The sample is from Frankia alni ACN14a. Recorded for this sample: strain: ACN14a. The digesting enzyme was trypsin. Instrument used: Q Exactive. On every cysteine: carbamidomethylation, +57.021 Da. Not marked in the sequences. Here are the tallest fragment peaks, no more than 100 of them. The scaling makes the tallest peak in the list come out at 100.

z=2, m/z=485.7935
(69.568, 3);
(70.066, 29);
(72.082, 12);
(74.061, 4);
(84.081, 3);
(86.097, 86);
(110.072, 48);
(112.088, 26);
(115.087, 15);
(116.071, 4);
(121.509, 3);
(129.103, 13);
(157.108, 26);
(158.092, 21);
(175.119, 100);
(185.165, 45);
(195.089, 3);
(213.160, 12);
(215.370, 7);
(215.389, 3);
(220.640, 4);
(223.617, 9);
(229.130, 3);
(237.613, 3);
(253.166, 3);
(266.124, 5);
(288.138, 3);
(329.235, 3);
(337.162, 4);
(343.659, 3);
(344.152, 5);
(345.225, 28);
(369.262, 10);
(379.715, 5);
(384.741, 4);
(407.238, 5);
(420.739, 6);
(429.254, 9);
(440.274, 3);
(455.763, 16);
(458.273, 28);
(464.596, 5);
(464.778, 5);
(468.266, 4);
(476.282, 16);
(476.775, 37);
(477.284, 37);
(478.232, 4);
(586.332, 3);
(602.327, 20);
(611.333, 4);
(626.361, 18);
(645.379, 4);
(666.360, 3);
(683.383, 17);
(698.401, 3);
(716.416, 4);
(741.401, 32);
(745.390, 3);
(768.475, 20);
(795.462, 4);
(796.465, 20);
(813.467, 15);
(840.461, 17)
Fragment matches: {"immonium V": 72.082, "immonium L/I": 86.097, "immonium R-NH3": 112.088, "y1-H2O+": 157.108, "y1-NH3+": 158.092, "y1+": 175.119, "a2+": 185.165, "b2+": 213.160, "y3+": 345.225, "b3+": 369.262, "y6++": 379.715, "y7-NH3++": 420.739, "y7++": 429.254, "precursor-NH3++": 477.284, "y5+": 602.327, "b5+": 626.361, "b6-NH3+": 666.360, "b6+": 683.383, "y6-NH3+": 741.401, "a7+": 768.475, "b7+": 796.465, "y7-NH3+": 840.461}
Candidates:
1) IVRQEGLR, 0.99
Chemical formula: C41H75N15O12 | Calculated monoisotopic mass: 969.5720 Da | Precursor mass error: +0.5 ppm | Explained intensity: 62% | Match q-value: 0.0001 | Taxon: Frankia alni | Neutral mass: 969.572 Da | Order taken from the database: Q4-E5